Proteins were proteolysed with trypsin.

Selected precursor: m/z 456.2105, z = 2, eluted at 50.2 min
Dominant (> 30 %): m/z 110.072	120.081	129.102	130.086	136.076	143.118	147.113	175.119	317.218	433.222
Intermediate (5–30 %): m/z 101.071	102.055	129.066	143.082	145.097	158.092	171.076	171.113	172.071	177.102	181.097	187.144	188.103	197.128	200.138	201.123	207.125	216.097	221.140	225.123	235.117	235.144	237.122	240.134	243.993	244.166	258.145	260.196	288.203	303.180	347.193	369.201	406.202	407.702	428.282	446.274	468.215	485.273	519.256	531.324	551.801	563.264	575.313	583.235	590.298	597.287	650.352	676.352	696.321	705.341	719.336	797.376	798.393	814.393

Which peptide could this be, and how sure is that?
NTLDC(triox)GLK
ID confidence: 0.90
Alternatives: none close

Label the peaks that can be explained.
147.11 y1
260.20 y2
317.22 y3
468.22 y4
583.24 y5
696.32 y6
797.38 y7
216.10 b2
129.10 y1-H2O
130.09 y1-NH3
188.10 a2

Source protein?
Tricarboxylate transport protein, mitochondrial (Slc25a1, Q8JZU2), residues 258 to 265.